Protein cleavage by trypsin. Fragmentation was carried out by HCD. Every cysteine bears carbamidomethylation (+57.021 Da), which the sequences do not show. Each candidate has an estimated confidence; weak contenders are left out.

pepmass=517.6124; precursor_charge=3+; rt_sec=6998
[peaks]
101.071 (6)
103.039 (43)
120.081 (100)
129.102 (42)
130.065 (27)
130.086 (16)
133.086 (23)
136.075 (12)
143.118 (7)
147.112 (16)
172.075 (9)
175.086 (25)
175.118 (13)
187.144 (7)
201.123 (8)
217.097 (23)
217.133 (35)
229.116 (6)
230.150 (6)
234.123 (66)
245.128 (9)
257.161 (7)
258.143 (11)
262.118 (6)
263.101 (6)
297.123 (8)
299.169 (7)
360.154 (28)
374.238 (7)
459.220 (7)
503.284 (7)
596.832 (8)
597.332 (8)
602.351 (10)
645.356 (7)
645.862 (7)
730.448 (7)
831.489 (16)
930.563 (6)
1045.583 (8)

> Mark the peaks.
mz,ion
147.112,y1 +K
374.238,y3 +VQ
503.284,y4 +E
602.351,y5 +V
730.448,y6 +K
831.489,y7 +T
930.563,y8 +V
1045.583,y9 +D
596.832,y10 2+ +F
645.356,y11 2+ +P
262.118,b2 +NF
129.102,y1-H2O
130.086,y1-NH3
257.161,y2-H2O
258.143,y2-NH3
234.123,a2
201.123,int. VT
217.133,int. FP-CO
229.116,int. VE
230.150,int. TK
245.128,int. FP
263.101,int. FD
360.154,int. PFD
459.220,int. PFDV
101.071,imm Q
120.081,imm F
597.332,y10 2+ isotope
645.862,y11 2+ isotope

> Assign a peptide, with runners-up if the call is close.
NFPFDVTKVEVQK
ID confidence: high, 99%
Next best: none found

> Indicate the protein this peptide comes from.
RNA-binding protein 12B (RBM12B, Q8IXT5), residues 406 to 418.

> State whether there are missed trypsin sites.
1 (after K8).